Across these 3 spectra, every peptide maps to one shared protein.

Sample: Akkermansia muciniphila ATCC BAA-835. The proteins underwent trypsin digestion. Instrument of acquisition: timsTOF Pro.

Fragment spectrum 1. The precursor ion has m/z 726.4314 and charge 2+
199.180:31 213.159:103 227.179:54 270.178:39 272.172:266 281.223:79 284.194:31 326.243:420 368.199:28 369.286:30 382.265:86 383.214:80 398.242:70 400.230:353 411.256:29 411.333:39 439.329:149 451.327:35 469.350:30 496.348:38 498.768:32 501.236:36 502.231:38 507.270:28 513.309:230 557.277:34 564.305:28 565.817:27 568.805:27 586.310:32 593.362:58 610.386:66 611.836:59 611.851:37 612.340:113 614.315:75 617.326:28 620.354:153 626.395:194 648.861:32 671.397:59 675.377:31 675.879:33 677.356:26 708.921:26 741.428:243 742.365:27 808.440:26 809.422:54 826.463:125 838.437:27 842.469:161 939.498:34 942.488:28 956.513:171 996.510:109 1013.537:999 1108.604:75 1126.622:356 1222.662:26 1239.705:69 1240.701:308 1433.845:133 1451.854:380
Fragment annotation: 272.172 -> y2 +PR, 400.230 -> y3 +Q, 513.309 -> y4 +L, 626.395 -> y5 +L, 741.428 -> y6 +D, 842.469 -> y7 +T, 956.513 -> y8 +N, 1013.537 -> y9 +G, 507.270 -> y9++, 1126.622 -> y10 +L, 1239.705 -> y11 +L, 620.354 -> y11++, 213.159 -> b2 +LV, 326.243 -> b3 +L, 439.329 -> b4 +L, 496.348 -> b5 +G, 610.386 -> b6 +N, 826.463 -> b8 +TD, 939.498 -> y8-NH3, 996.510 -> y9-NH3, 1108.604 -> y10-H2O, 1222.662 -> y11-NH3, 611.836 -> y11-NH3++, 593.362 -> b6-NH3, 411.333 -> a4, 1451.854 -> p, 284.194 -> int(LLG)
Peptide: LVLLGNTDLLQPR
Posterior probability: 99%

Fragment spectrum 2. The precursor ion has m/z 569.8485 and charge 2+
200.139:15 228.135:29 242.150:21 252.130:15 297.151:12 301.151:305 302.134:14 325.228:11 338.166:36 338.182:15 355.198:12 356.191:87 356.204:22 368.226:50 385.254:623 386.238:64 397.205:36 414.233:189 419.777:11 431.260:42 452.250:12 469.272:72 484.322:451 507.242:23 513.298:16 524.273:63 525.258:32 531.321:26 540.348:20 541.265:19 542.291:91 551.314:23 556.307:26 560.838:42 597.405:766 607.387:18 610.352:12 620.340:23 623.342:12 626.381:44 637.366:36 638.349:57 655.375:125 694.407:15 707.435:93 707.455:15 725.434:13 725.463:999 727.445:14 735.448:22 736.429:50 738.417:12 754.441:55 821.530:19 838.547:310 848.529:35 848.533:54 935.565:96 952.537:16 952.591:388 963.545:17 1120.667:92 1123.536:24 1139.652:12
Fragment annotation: 385.254 -> y3 +PIR, 484.322 -> y4 +V, 597.405 -> y5 +L, 725.463 -> y6 +Q, 838.547 -> y7 +L, 419.777 -> y7++, 952.591 -> y8 +N, 301.151 -> b3 +SVN, 414.233 -> b4 +L, 542.291 -> b5 +Q, 655.375 -> b6 +L, 754.441 -> b7 +V, 368.226 -> y3-NH3, 935.565 -> y8-NH3, 397.205 -> b4-NH3, 637.366 -> b6-H2O, 638.349 -> b6-NH3, 736.429 -> b7-H2O, 386.238 -> a4, 560.838 -> p-H2O++, 200.139 -> int(NL-CO), 228.135 -> int(NL), 242.150 -> int(LQ), 356.191 -> int(NLQ), 469.272 -> int(NLQL)
Peptide: SVNLQLVPIR
Posterior probability: 99%

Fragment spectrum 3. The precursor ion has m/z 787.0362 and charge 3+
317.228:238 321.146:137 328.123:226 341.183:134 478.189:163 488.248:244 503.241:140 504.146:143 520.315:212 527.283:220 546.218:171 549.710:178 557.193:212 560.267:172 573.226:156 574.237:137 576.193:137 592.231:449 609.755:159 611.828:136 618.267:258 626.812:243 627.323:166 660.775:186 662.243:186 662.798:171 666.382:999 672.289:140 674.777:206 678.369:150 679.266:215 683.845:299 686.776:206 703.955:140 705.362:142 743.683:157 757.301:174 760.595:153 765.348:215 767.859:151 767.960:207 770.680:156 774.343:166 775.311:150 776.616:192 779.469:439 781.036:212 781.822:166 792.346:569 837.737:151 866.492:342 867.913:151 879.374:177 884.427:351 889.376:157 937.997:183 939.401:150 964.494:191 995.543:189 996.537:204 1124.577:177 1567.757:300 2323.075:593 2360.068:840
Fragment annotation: 666.382 -> y6, 779.469 -> y7 +I, 866.492 -> y8 +S, 995.543 -> y9 +E, 1124.577 -> y10 +E, 626.812 -> y11++ +Q, 683.845 -> y12++ +N, 1567.757 -> y14 +SN, 884.427 -> y16++ +SL, 592.231 -> b5, 679.266 -> b6 +S, 792.346 -> b7 +L, 879.374 -> b8 +S, 662.243 -> b6-NH3, 774.343 -> b7-H2O, 775.311 -> b7-NH3, 781.036 -> p-H2O+++, 478.189 -> int(FNES)
Peptide: SNFNESLSNNQEESIFTTLGK
Posterior probability: 99%

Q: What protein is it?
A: DUF7088 domain-containing protein (Amuc_0005, B2UL63).

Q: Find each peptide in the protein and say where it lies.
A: SNFNESLSNNQEESIFTTLGK (222-242), SVNLQLVPIR (246-255), LVLLGNTDLLQPR (440-452).

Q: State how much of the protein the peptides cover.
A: They cover 44 of 523 residues (8%).